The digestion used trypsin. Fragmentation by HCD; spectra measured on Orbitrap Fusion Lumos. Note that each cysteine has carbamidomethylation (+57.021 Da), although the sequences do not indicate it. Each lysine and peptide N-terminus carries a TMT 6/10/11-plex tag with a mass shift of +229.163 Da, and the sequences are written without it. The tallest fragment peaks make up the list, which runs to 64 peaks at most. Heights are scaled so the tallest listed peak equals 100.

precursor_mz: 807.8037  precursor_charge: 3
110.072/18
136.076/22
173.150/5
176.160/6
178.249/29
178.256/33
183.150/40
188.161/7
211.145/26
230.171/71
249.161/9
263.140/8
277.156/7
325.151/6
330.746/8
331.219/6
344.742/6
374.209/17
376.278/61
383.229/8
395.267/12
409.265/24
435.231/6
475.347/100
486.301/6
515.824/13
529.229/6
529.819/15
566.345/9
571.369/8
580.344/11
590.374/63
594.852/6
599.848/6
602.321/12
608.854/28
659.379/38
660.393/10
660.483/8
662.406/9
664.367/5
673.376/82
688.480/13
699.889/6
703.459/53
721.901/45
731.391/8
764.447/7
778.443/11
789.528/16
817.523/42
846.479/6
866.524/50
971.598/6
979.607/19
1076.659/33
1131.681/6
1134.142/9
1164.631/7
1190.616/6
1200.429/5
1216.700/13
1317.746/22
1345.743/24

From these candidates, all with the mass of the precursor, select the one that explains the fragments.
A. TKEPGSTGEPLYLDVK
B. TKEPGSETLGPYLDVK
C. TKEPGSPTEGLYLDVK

Select A (TKEPGSTGEPLYLDVK). The b and y ion matches total 22 for A, 14 for B and 16 for C.

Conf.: 99%
Peak annotations:
136.076,immonium Y
183.150,internal PL-CO
211.145,internal PL
230.171,cleaved tag
249.161,internal LY-CO
277.156,internal LY
331.219,b1
344.742,b2^2
374.209,internal PLY
376.278,y1
409.265,b3^2
475.347,y2
486.301,b5^2
529.229,internal PGSTGE
529.819,b6^2
580.344,b7^2
590.374,y3
599.848,b8-H2O^2
602.321,internal PLYLD
608.854,b8^2
660.483,a2
664.367,b9-H2O^2
673.376,b9^2
688.480,b2
703.459,y4
721.901,b10^2
778.443,b11^2
789.528,a3
817.523,b3
866.524,y5
971.598,b5
979.607,y6
1076.659,y7
1216.700,b8
1317.746,a9
1345.743,b9